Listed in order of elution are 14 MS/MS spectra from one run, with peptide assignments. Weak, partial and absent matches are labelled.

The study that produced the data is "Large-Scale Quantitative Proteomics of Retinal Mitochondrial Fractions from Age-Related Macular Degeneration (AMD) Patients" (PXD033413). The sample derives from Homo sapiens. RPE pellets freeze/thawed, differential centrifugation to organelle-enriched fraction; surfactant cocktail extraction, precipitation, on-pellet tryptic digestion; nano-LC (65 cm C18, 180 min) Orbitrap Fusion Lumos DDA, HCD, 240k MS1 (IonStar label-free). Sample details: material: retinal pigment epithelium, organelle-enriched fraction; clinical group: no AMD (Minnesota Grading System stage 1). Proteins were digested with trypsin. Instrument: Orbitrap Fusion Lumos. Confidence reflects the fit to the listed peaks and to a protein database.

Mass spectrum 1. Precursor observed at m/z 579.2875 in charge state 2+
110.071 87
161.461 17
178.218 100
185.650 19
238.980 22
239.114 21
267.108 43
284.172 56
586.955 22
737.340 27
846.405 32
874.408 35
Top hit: HEEEIVHHK
Estimated probability: 65%
Fragment ions: Imm-H (110.071), a2 (239.114), b2 (267.108), y2 (284.172), b6 (737.340), a7 (846.405), b7 (874.408)

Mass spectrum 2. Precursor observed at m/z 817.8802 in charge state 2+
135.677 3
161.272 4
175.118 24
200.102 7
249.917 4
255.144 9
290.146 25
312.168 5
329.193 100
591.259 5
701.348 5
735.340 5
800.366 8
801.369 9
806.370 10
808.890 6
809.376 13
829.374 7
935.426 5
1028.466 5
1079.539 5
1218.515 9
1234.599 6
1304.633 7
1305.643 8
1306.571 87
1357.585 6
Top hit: IFRD[-18.0106]GEEAGAYDGPR
Estimated probability: 75%
Next best: IFRDGE[-18.0106]EAGAYDGPR, 10%
The doubt is over which residue is modified.
Species: Homo sapiens
Fragment ions for the first candidate: y1 (175.118), internal AGA (200.102), y2-NH3 (255.144), y3-NH3 (312.168), y3 (329.193), y7 (735.340), y8 (806.370), prec-H2O^2 (808.890), prec-NH3^2 (809.376), b7 (829.374), y9 (935.426), b10 (1028.466), y12 (1218.515), b12 (1306.571), y13-NH3 (1357.585)

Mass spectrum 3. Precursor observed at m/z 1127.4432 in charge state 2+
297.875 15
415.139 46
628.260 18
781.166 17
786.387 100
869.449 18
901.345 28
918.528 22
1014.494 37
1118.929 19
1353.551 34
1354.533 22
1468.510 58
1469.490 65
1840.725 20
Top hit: C[+39.9949]RDPHHDYC[+57.0215]EDWPEAQR
Estimated probability: 40%
Fragment ions: b3 (415.139), y6 (786.387), b7 (901.345), prec-NH3^2 (1118.929), y10 (1353.551), b11 (1468.510)

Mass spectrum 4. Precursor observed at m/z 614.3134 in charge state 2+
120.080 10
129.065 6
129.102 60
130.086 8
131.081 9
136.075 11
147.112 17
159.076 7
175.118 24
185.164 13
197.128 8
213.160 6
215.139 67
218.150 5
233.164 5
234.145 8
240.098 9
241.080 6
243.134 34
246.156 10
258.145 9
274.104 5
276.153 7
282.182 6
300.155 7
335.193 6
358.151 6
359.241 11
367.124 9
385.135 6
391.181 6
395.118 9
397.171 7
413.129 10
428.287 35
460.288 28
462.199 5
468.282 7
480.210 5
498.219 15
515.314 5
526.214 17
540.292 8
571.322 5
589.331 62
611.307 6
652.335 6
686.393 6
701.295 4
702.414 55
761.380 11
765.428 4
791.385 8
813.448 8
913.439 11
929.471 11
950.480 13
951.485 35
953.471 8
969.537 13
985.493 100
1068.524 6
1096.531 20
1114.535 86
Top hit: LEN[-17.0265]GEIETIAR
Estimated probability: 70%
Fragment ions: y1 (175.118), a2 (215.139), b2 (243.134), y2 (246.156), internal GEI (300.155), y3 (359.241), b4 (397.171), internal EN[-17.0265]GE (413.129), y4 (460.288), a5 (498.219), b5 (526.214), y5-H2O (571.322), y5 (589.331), y6 (702.414), y7-H2O (813.448), y9 (985.493), y10-H2O (1096.531), y10 (1114.535)

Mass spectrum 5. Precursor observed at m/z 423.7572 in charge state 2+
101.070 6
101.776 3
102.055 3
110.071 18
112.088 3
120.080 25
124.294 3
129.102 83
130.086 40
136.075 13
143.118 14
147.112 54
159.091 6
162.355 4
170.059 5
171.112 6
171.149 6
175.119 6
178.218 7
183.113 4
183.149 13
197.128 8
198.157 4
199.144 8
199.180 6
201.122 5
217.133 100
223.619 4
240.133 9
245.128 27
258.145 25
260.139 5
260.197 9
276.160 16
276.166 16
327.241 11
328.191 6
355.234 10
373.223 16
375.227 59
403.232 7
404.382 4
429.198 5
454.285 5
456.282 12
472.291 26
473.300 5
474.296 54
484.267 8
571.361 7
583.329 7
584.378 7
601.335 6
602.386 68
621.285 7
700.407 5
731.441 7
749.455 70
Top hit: PFKVVEK
Estimated probability: 99%
Calculated monoisotopic mass: 845.5011 Da
Species: Homo sapiens
Specificity: one end was not made by the enzyme
Residues whose order the peaks leave open: none
Fragment ions: Imm-E (102.055), Imm-F (120.080), y1-H2O (129.102), y1-NH3 (130.086), y1 (147.112), internal VV-CO (171.149), internal VV (199.144), a2 (217.133), b2 (245.128), y2-H2O (258.145), y2 (276.160), internal KVV (327.241), b3 (373.223), y3 (375.227), b4-H2O (454.285), y4-H2O (456.282), b4 (472.291), y4 (474.296), b5 (571.361), y5-H2O (584.378), y5 (602.386), b6 (700.407), y6-H2O (731.441), y6 (749.455)

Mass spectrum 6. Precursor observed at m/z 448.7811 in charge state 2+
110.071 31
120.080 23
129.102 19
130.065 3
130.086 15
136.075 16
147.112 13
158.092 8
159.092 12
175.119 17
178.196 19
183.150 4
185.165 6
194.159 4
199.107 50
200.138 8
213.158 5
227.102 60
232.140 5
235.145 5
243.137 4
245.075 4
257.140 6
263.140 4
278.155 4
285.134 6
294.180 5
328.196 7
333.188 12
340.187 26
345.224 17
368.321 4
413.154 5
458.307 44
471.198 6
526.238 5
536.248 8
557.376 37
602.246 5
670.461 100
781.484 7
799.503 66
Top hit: PELVLLGR
Estimated probability: 99%
Calculated monoisotopic mass: 895.5491 Da
Species: Homo sapiens
Specificity: one end was not made by the enzyme
Residues whose order the peaks leave open: none
Fragment ions: y1-NH3 (158.092), y1 (175.119), internal LV-CO (185.165), a2 (199.107), internal LV (213.158), b2 (227.102), y2 (232.140), y3-NH3 (328.196), b3 (340.187), y3 (345.224), y4 (458.307), y5 (557.376), y6 (670.461), y7 (799.503)

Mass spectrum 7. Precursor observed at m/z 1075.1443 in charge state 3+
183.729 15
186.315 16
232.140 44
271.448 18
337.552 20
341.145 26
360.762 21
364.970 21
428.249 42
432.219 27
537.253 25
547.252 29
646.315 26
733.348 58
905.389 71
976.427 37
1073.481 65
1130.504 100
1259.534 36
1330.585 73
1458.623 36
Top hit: AEGPAGDSVDAEGPLGDNIQAEGPAGDSVDAEGR
Estimated probability: 90%
Calculated monoisotopic mass: 3222.4185 Da
Species: Homo sapiens
Specificity: one end was not made by the enzyme
Residues whose order the peaks leave open: A1-I19, G26-D27, A31-E32, G33-R34
Fragment ions: y2 (232.140), internal PAGD (341.145), y4 (432.219), y11^2 (537.253), y5 (547.252), y6 (646.315), y7 (733.348), y9 (905.389), y10 (976.427), y11 (1073.481), y12 (1130.504), y13 (1259.534), y14 (1330.585), y15 (1458.623)

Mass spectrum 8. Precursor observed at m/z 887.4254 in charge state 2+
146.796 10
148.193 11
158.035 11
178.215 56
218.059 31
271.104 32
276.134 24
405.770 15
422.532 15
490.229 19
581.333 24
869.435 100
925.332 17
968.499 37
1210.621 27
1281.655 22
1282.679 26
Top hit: GC[+57.0215]FQAEIVPVTTTVHD
Estimated probability: 90%
Calculated monoisotopic mass: 1772.8403 Da
Species: Homo sapiens
Specificity: one end was not made by the enzyme
Residues whose order the peaks leave open: G1-C2, F3-Q4, E6-I7, P9-V14, H15-D16
Fragment ions: b2 (218.059), y2 (271.104), internal FQ (276.134), y8 (869.435), y9 (968.499), y11 (1210.621), y12 (1281.655)

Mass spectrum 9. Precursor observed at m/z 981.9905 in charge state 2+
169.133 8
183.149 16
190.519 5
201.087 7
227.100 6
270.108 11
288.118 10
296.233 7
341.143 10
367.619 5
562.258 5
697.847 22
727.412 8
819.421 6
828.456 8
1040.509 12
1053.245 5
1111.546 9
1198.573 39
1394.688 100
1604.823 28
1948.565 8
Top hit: AESAPLPVSAD[-18.0106]DTPEVLNR
Estimated probability: 45%
Next best: AESAPLPVSADD[-18.0106]TPEVLNR, 45%
The doubt is over which residue is modified.
Species: Homo sapiens
Fragment ions for the first candidate: b2 (201.087), b3-H2O (270.108), b3 (288.118), b4-H2O (341.143), y13^2 (697.847), y6 (727.412), y7 (828.456), y9 (1040.509), y10 (1111.546), y11 (1198.573), y13 (1394.688), y15 (1604.823)

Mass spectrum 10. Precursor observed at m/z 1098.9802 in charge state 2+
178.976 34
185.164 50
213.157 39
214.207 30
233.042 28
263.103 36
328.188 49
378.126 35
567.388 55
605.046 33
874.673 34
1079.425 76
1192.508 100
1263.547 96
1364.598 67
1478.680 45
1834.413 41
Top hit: VIDFDENTALD[-18.0106]DAEEESFR
Estimated probability: 15%
Next best: VIDFDENTALDD[-18.0106]AEEESFR, 15%
The doubt is over which residue is modified.
Fragment ions for the first candidate: a2 (185.164), b2 (213.157), internal DF (263.103), b3 (328.188), internal DFD (378.126), y9 (1079.425), y10 (1192.508), y11 (1263.547), y12 (1364.598)

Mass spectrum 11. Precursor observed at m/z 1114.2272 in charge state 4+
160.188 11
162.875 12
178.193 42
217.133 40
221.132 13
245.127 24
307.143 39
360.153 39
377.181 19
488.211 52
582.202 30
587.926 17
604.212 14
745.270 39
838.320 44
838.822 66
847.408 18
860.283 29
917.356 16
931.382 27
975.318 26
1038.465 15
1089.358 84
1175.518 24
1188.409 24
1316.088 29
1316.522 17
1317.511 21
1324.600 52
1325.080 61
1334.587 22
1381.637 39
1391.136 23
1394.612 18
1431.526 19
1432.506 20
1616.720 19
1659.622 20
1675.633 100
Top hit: GVSLTN[+0.9840]HHFYDESKPFTC[+57.0215]LDGSATIPFDQVNDDYC[+57.0215]DC[+57.0215]K
Estimated probability: 75%
Fragment ions: internal PF-CO (217.133), internal PF (245.127), y2 (307.143), internal PFD (360.153), internal PFDQ (488.211), y4 (582.202), y5 (745.270), y13^2 (838.320), y13^2 M+1 (838.822), b8 (847.408), y6 (860.283), y7 (975.318), y8 (1089.358), b20^2 (1175.518), y9 (1188.409), b24-H2O^2 (1324.600), b24-NH3^2 (1325.080), b25-NH3^2 (1381.637), y11 (1431.526), b14 (1616.720), y13 (1675.633)

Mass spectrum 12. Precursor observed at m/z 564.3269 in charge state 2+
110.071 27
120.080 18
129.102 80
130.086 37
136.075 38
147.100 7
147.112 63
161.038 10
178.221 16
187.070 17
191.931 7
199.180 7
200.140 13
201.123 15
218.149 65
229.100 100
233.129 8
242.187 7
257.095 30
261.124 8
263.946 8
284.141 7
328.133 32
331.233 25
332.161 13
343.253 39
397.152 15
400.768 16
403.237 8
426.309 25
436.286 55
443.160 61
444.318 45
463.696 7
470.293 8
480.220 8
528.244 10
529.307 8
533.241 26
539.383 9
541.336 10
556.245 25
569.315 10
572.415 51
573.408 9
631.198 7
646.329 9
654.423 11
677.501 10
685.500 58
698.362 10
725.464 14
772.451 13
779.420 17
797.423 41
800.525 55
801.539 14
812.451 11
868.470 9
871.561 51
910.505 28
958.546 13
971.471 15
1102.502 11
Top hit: C[+39.9949]IADLKLLAK
Estimated probability: 75%
Fragment ions: y1-H2O (129.102), y1-NH3 (130.086), y1 (147.112), internal AD (187.070), y2-H2O (200.140), y2-NH3 (201.123), y2 (218.149), a2 (229.100), internal LK (242.187), b2 (257.095), b3 (328.133), y3 (331.233), y6^2 (343.253), y7^2 (400.768), y4-H2O (426.309), y8^2 (436.286), b4 (443.160), y4 (444.318), b5 (556.245), y5 (572.415), y6 (685.500), b7-H2O (779.420), b7 (797.423), y7 (800.525), y8 (871.561), b8 (910.505)

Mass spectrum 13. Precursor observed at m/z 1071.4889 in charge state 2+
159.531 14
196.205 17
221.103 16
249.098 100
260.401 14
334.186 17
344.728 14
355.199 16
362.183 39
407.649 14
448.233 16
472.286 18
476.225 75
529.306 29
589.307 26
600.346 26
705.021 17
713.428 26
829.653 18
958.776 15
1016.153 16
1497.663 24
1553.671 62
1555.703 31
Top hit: [-18.0106]-EHINLGC[+57.0215]DMDFDIAGPSIR
Estimated probability: 40%
Fragment ions: a2 (221.103), b2 (249.098), a3 (334.186), internal GPSI (355.199), b3 (362.183), a4 (448.233), y4 (472.286), b4 (476.225), y5 (529.306), b5 (589.307), y6 (600.346), y7 (713.428), y14 (1553.671)

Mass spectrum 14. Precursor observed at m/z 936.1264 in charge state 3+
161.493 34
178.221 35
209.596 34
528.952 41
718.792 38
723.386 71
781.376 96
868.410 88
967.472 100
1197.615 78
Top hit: KGNFYIFDVLDQDGNIVSPSEIQAH
Estimated probability: 60%
Fragment ions: b6 (723.386), y7 (781.376), y8 (868.410), y9 (967.472), b10 (1197.615)